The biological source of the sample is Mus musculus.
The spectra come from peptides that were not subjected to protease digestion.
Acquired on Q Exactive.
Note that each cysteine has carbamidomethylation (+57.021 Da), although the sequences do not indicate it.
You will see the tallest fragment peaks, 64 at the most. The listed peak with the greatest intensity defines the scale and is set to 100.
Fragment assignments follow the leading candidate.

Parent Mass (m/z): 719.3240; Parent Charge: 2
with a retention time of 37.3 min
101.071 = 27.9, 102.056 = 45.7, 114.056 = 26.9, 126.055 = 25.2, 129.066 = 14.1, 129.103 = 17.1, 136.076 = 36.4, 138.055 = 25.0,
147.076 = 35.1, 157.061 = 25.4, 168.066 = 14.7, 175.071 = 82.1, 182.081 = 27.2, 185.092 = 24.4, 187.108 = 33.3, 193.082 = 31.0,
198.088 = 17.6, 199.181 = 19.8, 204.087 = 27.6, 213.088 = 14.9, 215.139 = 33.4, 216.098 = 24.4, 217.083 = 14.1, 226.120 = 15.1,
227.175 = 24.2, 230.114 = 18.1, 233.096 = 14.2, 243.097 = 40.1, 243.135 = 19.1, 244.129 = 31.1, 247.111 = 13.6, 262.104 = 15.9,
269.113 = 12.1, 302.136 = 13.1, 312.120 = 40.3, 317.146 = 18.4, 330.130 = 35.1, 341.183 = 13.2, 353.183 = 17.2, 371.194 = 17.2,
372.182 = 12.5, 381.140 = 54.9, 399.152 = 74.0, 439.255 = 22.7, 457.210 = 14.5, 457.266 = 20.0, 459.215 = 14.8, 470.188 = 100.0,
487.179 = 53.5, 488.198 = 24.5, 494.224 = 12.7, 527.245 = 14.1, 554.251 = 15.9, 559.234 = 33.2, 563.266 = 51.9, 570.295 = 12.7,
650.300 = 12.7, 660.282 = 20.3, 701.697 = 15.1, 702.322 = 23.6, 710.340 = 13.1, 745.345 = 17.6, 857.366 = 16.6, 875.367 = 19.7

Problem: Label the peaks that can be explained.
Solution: y2 +SS 193.08, y6 563.27, y7 +S 650.30, b1 +(+42.01)-A 114.06, b2 +E 243.10, b3 +S 330.13, b5 +SA 488.20, b6 +A 559.23, b7 +T 660.28, b9 +QS 875.37, y2-H2O 175.07, y3-H2O 262.10, b3-H2O 312.12, b4-H2O 399.15, b5-H2O 470.19, b9-H2O 857.37, a3 302.14, int(AAT-H2O) 226.12, int(SAA) 230.11, int(AAT) 244.13, int(TQS) 317.15, int(SPSV) 371.19, imm. Q 101.07, imm. E 102.06

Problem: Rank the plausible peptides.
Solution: (+42.01)-AESSAATQSPSVSSS, probability 99%

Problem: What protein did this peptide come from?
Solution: Reticulon-3 (Rtn3, Q9ES97), residues 2 to 16.